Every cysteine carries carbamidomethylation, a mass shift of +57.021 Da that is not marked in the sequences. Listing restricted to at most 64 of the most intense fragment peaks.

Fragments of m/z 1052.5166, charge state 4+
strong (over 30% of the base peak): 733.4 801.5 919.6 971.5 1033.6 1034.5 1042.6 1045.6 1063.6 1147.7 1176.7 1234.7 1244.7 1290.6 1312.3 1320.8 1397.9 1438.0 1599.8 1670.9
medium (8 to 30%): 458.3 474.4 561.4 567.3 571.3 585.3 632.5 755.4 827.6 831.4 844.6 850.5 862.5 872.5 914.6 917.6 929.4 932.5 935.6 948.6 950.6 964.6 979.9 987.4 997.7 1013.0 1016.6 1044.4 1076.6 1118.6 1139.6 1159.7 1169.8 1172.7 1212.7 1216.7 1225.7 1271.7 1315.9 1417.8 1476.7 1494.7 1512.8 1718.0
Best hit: VTEQIYDTLINFEPGESTLTDGLASDYSLDGETASLTLK (0.99)
Modifications: none
Elemental formula: C184H288N42O70
Matched intensity: 47%
Backbone bonds with an ion: 19 of 38
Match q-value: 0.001
Precursor neutral mass: 4206.037 Da
Residues the ladder does not order: V1-Q4, Y6-T8, F12-G22, L29-D30, L36-K39
Peak assignments: 458.3 = b4; 474.4 = y4; 561.4 = y5; 571.3 = b5; 632.5 = y6; 733.4 = y7; 831.4 = b7-H2O; 862.5 = y8; 919.6 = y9; 932.5 = b8-H2O; 950.6 = b8; 1016.6 = y10-H2O; 1045.6 = b9-H2O; 1063.6 = b9; 1147.7 = y11; 1159.7 = b10-NH3; 1176.7 = b10; 1212.7 = b22 2+; 1216.7 = y12-H2O; 1234.7 = y12; 1290.6 = b11; 1397.9 = y13; 1494.7 = y14-H2O; 1512.8 = y14; 1599.8 = y15; 1670.9 = y16

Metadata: Conditions of this sample: run type: fraction series; organism: Candidatus Nanohaloarchaeum antarcticus with Halorubrum lacusprofundi (enrichment co-culture); material: cells (whole cell protein extract); extract: SDS-PAGE gel slice, in-gel trypsin digest; fraction: gel slice below 52 kDa. For digestion, trypsin was used. What were the spectra measured on? Orbitrap Fusion Lumos. The fragment scans are low resolution (about ±0.5 m/z).